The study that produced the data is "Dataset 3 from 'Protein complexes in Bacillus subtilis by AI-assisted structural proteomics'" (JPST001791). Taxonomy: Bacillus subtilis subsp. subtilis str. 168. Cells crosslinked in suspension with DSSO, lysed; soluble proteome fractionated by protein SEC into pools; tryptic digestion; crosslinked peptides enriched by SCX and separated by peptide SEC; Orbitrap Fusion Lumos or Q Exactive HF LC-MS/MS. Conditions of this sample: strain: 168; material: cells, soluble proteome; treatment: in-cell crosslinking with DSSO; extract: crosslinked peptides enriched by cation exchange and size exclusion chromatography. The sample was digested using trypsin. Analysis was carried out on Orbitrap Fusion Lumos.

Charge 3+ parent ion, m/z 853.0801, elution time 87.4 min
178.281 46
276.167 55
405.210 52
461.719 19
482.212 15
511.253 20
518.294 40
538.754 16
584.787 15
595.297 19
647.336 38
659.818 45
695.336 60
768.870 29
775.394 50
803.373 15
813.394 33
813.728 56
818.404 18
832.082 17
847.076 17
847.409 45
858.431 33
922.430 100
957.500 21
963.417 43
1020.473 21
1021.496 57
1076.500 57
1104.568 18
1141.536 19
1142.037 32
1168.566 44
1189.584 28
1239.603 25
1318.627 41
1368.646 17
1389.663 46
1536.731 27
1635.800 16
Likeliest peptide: YNDIREGDILEAFVM[Oxidation]QEIERT [0.99]
PTMs: oxidation on M15
Chemical formula: C110H173N29O39S
Precursor mass error: +0.7 ppm
Matched intensity: 88%
Backbone bonds with an ion: 12 of 20
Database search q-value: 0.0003
Neutral mass: 2556.218 Da
Residues whose order the peaks leave open: Y1-D8, R20-T21
Ions assigned: y7 922.430; b12++ 695.336; b9 1076.500; y8 1021.496; y2 276.167; y3 405.210; y6 775.394; b12 1389.663; parent-NH3+++ 847.409; b11++ 659.818; y9 1168.566; b8 963.417; b11 1318.627; y4 518.294; y5 647.336; y7-CH4SO 858.431; b19++ M+1 1142.037; b13++ 768.870; b10 1189.584; b13 1536.731; y10 1239.603; b17++ 1020.473; y8-CH4SO 957.500; y8++ 511.253; b19++ 1141.536; y7++ 461.719; b10++ 595.297; b14++ 818.404; y9-CH4SO 1104.568; y11 1368.646; parent-H2O+++ 847.076; b9++ 538.754; b14 1635.800; y9++ 584.787; b8++ 482.212